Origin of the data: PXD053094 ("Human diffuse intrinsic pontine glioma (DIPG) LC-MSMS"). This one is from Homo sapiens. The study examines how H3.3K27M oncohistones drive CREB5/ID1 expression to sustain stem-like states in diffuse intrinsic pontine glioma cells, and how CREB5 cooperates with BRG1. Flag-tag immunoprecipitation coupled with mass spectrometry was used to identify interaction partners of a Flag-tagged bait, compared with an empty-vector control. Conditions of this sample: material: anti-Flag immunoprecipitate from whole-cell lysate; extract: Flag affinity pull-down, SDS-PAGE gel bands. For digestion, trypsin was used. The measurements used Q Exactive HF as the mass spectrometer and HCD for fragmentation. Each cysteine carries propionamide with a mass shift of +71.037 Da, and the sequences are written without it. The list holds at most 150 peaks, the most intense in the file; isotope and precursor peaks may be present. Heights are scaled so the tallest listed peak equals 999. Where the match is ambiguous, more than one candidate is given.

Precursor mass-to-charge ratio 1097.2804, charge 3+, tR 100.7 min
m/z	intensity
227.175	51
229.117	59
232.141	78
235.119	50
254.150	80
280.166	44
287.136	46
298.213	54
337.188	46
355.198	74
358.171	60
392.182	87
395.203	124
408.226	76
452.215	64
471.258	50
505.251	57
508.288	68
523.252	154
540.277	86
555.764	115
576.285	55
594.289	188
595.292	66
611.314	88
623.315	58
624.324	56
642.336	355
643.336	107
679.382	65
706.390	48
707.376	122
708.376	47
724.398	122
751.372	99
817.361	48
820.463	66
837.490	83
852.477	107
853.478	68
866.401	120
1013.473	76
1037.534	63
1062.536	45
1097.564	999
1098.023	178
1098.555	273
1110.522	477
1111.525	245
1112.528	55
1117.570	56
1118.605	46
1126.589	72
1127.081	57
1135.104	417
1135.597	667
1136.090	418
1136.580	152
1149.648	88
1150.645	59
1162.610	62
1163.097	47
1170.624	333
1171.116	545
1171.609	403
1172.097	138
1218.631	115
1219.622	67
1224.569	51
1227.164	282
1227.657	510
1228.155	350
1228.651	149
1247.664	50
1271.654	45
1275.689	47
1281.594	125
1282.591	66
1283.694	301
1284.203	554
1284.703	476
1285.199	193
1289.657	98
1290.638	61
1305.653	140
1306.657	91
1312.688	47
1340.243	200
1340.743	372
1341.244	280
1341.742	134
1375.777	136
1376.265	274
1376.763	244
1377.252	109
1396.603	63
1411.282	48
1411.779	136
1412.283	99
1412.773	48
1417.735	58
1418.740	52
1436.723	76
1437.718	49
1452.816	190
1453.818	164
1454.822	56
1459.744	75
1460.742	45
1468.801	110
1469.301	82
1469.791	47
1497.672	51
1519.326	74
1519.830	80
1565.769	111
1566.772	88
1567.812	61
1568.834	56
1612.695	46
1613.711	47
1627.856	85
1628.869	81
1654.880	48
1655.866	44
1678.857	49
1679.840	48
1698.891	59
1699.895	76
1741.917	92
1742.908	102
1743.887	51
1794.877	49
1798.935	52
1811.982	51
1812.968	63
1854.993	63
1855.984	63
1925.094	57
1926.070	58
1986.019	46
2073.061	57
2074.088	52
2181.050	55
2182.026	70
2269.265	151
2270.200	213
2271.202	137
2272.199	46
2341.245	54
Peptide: GPVTNAAILLAPVSMLSSDFRPSLPLPHFNK - 0.90
PTMs: none; Elemental formula: C151H241N39O41S; Calculated mass: 3288.7693 Da; Precursor mass error: +15.2 ppm; Bond coverage: 21 of 30; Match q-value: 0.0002; Source protein: WD repeat-containing protein 18 (WDR18, Q9BV38); Position in protein: 311-341; Organism: Homo sapiens; Observed mass: 3288.819 Da; Residues the ladder does not order: G1-V3, P12-V13, F20-R21, P22-S23, P25-L26, P27-H28, F29-K31
Identified fragments:
- 254.150: b3
- 287.136: int TNA
- 298.213: int AIL
- 337.188: b4-H2O
- 355.198: b4
- 358.171: int TNAA
- 408.226: y3
- 452.215: b5-NH3
- 523.252: b6-NH3
- 540.277: b6
- 594.289: b7-NH3
- 595.292: b7-NH3 iso1
- 611.314: b7
- 642.336: y5
- 643.336: y5 iso1
- 706.390: b8-H2O
- 707.376: b8-NH3
- 708.376: b8-NH3 iso1
- 724.398: b8
- 820.463: b9-NH3
- 837.490: b9
- 852.477: y7
- 853.478: y7 iso1
- 1126.589: y20-NH3++
- 1127.081: y20-NH3++ iso1
- 1135.104: y20++
- 1135.597: y20++ iso1
- 1136.090: y20++ iso2
- 1149.648: y10
- 1150.645: y10 iso1
- 1163.097: b23++
- 1170.624: y21++
- 1171.116: y21++ iso1
- 1171.609: y21++ iso2
- 1218.631: y22-NH3++
- 1227.164: y22++
- 1227.657: y22++ iso1
- 1228.155: y22++ iso2
- 1228.651: y22++ iso3
- 1283.694: y23++
- 1284.203: y23++ iso1
- 1284.703: y23++ iso2
- 1285.199: y23++ iso3
- 1340.243: y24++
- 1340.743: y24++ iso1
- 1341.244: y24++ iso2
- 1341.742: y24++ iso3
- 1375.777: y25++
- 1411.282: y26++
- 1411.779: y26++ iso1
- 1412.283: y26++ iso2
- 1412.773: y26++ iso3
- 1452.816: y12
- 1453.818: y12 iso1
- 1454.822: y12 iso2
- 1567.812: y13
- 1654.880: y14
- 1741.917: y15
- 1742.908: y15 iso1
- 1854.993: y16
- 1855.984: y16 iso1
- 1986.019: y17
- 2073.061: y18